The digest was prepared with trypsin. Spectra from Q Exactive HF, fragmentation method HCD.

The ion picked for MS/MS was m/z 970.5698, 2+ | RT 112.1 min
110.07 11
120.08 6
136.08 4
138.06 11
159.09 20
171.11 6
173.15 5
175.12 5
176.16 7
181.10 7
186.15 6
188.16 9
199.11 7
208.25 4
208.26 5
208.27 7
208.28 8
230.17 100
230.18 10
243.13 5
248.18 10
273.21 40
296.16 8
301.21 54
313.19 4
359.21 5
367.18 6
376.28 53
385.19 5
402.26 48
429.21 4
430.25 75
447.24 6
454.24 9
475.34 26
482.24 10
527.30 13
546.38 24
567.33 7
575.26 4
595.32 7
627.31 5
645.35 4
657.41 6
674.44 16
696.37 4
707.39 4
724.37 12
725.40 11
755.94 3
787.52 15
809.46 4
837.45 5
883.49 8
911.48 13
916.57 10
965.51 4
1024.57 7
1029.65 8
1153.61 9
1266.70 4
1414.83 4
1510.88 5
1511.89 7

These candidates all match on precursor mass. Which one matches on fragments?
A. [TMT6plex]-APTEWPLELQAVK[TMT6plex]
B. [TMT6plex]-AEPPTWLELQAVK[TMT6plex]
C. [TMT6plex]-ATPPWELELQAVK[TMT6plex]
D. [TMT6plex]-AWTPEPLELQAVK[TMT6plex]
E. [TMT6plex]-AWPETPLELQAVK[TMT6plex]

B, which is [TMT6plex]-AEPPTWLELQAVK[TMT6plex]. The b and y ion matches total 12 for A, 17 for B, 13 for C, 12 for D and 12 for E.

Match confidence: high
Explained peaks: immonium W = 159.09, internal-AV = 171.11, internal-PT-H2O = 181.10, internal-PT = 199.11, whole tag = 230.17, internal-LE = 243.13, a1 = 273.21, internal-PPT = 296.16, b1 = 301.21, internal-LQA = 313.19, internal-PTW-H2O = 367.18, y1 = 376.28, internal-PTW = 385.19, a2 = 402.26, internal-WLE = 429.21, b2 = 430.25, y2 = 475.34, internal-PPTW = 482.24, b3 = 527.30, y3 = 546.38, internal-PPTWL = 595.32, internal-PTWLE = 627.31, y4-NH3 = 657.41, y4 = 674.44, b5-H2O = 707.39, internal-PPTWLE = 724.37, b5 = 725.40, y11^2 = 755.94, y5 = 787.52, a6 = 883.49, b6 = 911.48, y6 = 916.57, b7 = 1024.57, y7 = 1029.65, b8 = 1153.61, b9 = 1266.70, y11 = 1510.88, y11 isotope = 1511.89